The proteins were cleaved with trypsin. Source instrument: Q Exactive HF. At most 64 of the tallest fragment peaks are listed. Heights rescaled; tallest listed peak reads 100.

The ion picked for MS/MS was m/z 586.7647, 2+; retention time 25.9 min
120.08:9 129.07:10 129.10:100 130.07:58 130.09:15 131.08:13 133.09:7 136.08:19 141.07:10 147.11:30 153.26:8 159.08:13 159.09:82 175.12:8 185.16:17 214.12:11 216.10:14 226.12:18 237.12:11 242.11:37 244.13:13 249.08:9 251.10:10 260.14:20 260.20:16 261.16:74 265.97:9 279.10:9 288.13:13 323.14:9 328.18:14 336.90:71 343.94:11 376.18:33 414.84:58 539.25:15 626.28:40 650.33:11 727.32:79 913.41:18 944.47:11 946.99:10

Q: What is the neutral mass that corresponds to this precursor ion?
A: (m/z − 1.00728) × 2 = 1171.515 Da.

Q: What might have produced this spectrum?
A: GTTWTSYDNK
ID confidence: firm

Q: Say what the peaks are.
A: 129.10 = y1-18; 159.09 = Imm-W; 727.32 = y6; 261.16 = y2; 626.28 = y5; 242.11 = b3-18; 376.18 = y3; 147.11 = y1; 260.14 = int(TW-28); 136.08 = Imm-Y; 913.41 = y7; 130.09 = y1-17; 539.25 = y4; 244.13 = y2-17; 131.08 = a2; 288.13 = int(TW); 159.08 = b2; 251.10 = int(SY); 141.07 = b2-18; 279.10 = int(YD)

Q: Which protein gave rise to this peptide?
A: Succinate--CoA ligase [ADP-forming] subunit alpha, mitochondrial (PF3D7_1108500, Q8IIR8), residues 66 to 75.

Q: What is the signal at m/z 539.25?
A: The ion y4 gives the peak at m/z 539.25; it corresponds to the last 4 residues (YDNK), charge 1+.

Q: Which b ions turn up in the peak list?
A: b2.